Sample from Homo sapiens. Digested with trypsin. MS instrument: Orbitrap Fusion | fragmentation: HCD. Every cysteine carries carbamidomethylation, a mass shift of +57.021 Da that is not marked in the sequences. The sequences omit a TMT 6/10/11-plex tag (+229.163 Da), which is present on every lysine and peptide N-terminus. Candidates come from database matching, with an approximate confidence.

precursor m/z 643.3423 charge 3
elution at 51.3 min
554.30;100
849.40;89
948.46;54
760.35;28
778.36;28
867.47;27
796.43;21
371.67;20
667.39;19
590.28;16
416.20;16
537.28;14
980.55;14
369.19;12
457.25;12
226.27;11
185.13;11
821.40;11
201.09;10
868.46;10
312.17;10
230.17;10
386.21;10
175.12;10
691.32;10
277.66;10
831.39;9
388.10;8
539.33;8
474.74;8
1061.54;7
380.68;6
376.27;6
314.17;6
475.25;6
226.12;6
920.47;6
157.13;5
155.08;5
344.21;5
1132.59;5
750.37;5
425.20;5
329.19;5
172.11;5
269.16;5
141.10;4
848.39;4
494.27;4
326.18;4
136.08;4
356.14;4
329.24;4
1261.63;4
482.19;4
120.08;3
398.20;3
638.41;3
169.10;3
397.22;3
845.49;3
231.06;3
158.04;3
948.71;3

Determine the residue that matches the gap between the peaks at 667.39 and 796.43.
The distance between the peaks is 129.04, which fits the residue mass of glutamate (E), 129.04.

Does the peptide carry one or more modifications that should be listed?
None.

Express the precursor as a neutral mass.
It comes to 1927.005 Da, via (m/z − 1.00728) × 3.

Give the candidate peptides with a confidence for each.
NMDTSAVLAEIPAGPGR [confident]

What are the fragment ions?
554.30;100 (y6)
849.40;89 (b6)
948.46;54 (b7)
760.35;28 (b5-H2O)
778.36;28 (b5)
867.47;27 (y9)
796.43;21 (y8)
371.67;20 (n/a)
667.39;19 (y7)
590.28;16 (b3)
416.20;16 (n/a)
537.28;14 (y6-NH3)
980.55;14 (y10)
369.19;12 (y4-NH3)
457.25;12 (y5)
226.27;11 (n/a)
185.13;11 (LA internal)
821.40;11 (a6)
201.09;10 (AE internal)
868.46;10 (n/a)
312.17;10 (y3-NH3)
230.17;10 (cleaved tag)
386.21;10 (y4)
175.12;10 (y1)
691.32;10 (b4)
277.66;10 (y6 2+)
831.39;9 (b6-H2O)
388.10;8 (n/a)
539.33;8 (n/a)
474.74;8 (n/a)
1061.54;7 (b8)
380.68;6 (n/a)
376.27;6 (n/a)
314.17;6 (LAE internal)
475.25;6 (b2)
226.12;6 (PAG internal)
920.47;6 (a7)
157.13;5 (LA-CO internal)
155.08;5 (GP internal)
344.21;5 (b1)
1132.59;5 (b9)
750.37;5 (a5)
425.20;5 (n/a)
329.19;5 (y3)
172.11;5 (n/a)
269.16;5 (n/a)
141.10;4 (PA-CO internal)
848.39;4 (n/a)
494.27;4 (n/a)
326.18;4 (n/a)
136.08;4 (n/a)
356.14;4 (n/a)
329.24;4 (n/a)
1261.63;4 (b10)
482.19;4 (n/a)
120.08;3 (n/a)
398.20;3 (n/a)
638.41;3 (n/a)
169.10;3 (PA internal)
397.22;3 (n/a)
845.49;3 (n/a)
231.06;3 (n/a)
158.04;3 (n/a)
948.71;3 (n/a)